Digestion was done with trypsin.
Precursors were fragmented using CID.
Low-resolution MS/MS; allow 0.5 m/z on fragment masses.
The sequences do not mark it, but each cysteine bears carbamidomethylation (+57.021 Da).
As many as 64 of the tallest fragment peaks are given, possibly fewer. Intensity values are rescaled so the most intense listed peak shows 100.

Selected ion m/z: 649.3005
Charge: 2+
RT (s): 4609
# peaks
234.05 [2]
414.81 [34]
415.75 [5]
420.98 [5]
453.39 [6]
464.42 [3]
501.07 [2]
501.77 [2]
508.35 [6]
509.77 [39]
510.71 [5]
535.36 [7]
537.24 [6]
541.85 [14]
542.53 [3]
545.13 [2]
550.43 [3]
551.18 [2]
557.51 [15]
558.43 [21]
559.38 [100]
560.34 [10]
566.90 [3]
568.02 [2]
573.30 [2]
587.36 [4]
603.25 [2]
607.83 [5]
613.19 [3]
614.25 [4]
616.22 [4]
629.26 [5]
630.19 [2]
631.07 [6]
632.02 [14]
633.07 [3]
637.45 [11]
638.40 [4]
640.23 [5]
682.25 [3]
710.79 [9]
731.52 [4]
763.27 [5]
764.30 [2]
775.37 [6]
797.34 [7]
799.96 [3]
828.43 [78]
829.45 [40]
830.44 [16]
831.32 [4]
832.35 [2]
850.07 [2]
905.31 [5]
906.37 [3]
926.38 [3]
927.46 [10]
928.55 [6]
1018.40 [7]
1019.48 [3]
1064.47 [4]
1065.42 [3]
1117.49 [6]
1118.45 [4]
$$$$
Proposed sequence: [Gln->pyro-Glu]-QIFEDFSDVSK [strong]
Modifications: cyclisation to pyroglutamate on the N-terminus | Calculated monoisotopic mass: 1296.5874 Da | Bond coverage: 5 of 10 | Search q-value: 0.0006 | Measured neutral mass: 1296.586 Da | Residues the ladder does not order: Q1-F3, S7-V9, S10-K11
Marked peaks:
797.34	y7
535.36	y5
763.27	b6
616.22	b5
1064.47	b9
682.25	y6
926.38	y8
1065.42	b9 M+1
234.05	y2
764.30	b6 M+1